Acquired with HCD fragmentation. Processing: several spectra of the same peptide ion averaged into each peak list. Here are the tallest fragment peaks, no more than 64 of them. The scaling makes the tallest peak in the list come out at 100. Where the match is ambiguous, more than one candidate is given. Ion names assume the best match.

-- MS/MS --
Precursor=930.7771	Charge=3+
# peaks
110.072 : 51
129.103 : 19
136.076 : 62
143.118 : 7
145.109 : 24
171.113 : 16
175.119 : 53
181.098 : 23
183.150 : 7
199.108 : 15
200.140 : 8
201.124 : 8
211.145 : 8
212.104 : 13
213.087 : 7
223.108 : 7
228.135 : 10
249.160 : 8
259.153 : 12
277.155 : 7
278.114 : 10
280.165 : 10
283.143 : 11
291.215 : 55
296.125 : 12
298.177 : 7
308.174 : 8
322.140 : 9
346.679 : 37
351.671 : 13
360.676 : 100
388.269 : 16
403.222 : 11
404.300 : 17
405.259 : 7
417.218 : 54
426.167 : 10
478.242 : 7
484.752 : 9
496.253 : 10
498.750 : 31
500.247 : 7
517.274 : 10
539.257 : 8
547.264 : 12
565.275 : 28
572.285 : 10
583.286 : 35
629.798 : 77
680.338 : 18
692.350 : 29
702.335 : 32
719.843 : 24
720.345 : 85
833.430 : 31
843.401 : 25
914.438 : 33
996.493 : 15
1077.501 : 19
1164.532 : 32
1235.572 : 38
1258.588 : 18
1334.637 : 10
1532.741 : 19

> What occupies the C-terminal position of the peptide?
Residue: arginine (R).

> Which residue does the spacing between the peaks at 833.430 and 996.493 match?
Delta = 163.063; match: tyrosine (Y) (residue mass 163.063).

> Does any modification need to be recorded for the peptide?
Yes. Modification entry: an iTRAQ 4-plex tag on the N-terminus.

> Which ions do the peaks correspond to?
110.07,imm(H)
136.08,imm(Y)
143.12,internal VA-CO
145.11,intact tag
171.11,internal VA
175.12,y1
181.10,internal PT-H2O
199.11,internal PT
200.14,internal NL-CO
201.12,internal TV
213.09,internal DP
228.14,internal NL
249.16,internal IY-CO
277.16,internal IY
278.11,internal YN
280.17,internal PTV-H2O
298.18,internal PTV
308.17,b1
322.14,internal ASY
351.67,b5-H2O++
360.68,b5++
417.22,b6++
426.17,internal YFD
478.24,b3-H2O
496.25,b3
498.75,b7++
500.25,y4-NH3
517.27,y4
539.26,y8++
565.28,b4-H2O
572.29,b8++
583.29,b4
629.80,b9++
680.34,y5
692.35,a5
702.34,b5-H2O
719.84,b11-H2O++
720.35,b5
833.43,b6
843.40,y6
914.44,y7
996.49,b7
1077.50,y8
1164.53,y9
1235.57,y10
1258.59,b9
1334.64,y11
1532.74,y13

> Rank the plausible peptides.
(+144.10)-YSTSHIYFDPTVASYAYYNLDR
Certainty: 99%

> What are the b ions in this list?
b1, b3, b4, b5, b6, b7, b8 and b9.

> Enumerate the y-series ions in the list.
y1, y4, y5, y6, y7, y8, y9, y10, y11 and y13.

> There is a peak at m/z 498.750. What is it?
m/z 498.750, ion b7++, the first 7 residues (YSTSHIY), charge 2+.